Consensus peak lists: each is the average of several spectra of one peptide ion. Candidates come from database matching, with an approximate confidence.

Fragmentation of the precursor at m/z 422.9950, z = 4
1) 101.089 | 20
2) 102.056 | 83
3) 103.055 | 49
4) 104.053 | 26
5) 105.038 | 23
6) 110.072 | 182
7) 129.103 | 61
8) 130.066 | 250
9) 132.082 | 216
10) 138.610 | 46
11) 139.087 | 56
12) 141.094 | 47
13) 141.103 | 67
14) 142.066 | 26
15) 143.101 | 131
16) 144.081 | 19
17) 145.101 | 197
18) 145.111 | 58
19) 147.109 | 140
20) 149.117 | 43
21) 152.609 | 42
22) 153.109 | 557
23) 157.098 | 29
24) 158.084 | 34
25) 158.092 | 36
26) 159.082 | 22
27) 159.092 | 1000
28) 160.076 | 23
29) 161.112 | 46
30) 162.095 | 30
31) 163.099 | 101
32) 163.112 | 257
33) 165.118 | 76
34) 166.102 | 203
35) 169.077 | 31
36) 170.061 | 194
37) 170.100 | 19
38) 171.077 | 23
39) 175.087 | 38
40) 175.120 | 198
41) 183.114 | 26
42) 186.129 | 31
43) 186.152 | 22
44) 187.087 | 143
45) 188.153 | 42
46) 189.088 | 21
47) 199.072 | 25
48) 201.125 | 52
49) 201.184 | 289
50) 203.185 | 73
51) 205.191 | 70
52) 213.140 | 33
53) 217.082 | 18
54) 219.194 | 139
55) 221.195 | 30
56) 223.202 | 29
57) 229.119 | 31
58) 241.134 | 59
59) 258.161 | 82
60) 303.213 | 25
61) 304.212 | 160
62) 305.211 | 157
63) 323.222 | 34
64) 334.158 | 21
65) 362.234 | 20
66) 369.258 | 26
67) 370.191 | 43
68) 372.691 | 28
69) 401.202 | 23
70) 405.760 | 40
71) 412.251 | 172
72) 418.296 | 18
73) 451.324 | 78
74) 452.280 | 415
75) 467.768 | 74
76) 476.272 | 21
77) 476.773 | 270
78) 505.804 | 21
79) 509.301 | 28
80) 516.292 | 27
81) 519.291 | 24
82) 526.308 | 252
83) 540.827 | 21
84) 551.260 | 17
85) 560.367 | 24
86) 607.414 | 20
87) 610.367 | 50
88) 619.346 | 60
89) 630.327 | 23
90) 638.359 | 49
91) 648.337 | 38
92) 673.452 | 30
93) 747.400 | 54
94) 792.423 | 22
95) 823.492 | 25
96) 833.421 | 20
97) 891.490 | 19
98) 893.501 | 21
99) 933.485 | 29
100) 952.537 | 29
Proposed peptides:
  (itraq8)-FWVESEK(itraq8)R [firm, 99%]
Modified residues: an iTRAQ 8-plex tag on the N-terminus and an iTRAQ 8-plex tag on K7 | Elemental formula: C64[13C]14H121N19[15N]2O20 | Calculated monoisotopic mass: 1687.9507 Da | Share of listed intensity explained: 36% | Protein's organism: Escherichia coli | Order not fixed by the main ion series: S5-E6
Matched peaks:
imm E 102.056
y1-NH3 158.092
imm W 159.092
y1 175.120
y2(2+) 304.212
intact tag 305.211
y4(2+) 412.251
b1 452.280
y5-H2O(2+) 467.768
y5(2+) 476.773
y6(2+) 526.308
y2 607.414
a2 610.367
y7(2+) 619.346
b2 638.359
y4 823.492
y5 952.537

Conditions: This one is from Escherichia coli. Fragment ions were generated by HCD.